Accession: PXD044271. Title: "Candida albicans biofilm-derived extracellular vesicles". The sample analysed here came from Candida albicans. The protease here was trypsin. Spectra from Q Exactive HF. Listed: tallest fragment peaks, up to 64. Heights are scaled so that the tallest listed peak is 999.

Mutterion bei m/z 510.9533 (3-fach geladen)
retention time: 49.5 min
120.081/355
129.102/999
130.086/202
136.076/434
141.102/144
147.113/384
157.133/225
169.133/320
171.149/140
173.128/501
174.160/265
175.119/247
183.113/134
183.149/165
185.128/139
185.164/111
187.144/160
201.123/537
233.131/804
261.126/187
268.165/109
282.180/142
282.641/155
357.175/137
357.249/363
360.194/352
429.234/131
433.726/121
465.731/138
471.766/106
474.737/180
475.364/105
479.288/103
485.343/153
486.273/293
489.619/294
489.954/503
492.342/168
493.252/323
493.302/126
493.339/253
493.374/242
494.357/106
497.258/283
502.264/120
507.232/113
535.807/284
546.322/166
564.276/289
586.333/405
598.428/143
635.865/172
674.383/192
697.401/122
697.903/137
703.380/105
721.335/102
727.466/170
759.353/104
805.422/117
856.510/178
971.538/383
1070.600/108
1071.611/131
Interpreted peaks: y(1)-H2O (129.102) | y(1)-NH3 (130.086) | y(1) (147.113) | a(2) (233.131) | b(2) (261.126) | y(3) (357.249) | b(3) (360.194) | y(4) (485.343) | y(8)++ (486.273) | p-CH4SO+++ (489.619) | p-CH4SO+++ 13C (489.954) | y(9)++ (535.807) | y(10)++ (586.333) | y(5) (598.428) | y(11)++ (635.865) | y(6) (727.466) | y(7) (856.510) | y(8) (971.538) | y(9) (1070.600) | y(9) 13C (1071.611)
Best candidate: M[Oxidation]LVTVDEELKPIK
Chance of being right: 99%
Modified residues: oxidation on M1
Elemental formula: C68H119N15O22S
Calculated mass: 1529.8375 Da
Error: +0.4 ppm
Share of listed intensity explained: 44%
Taxon: Candida albicans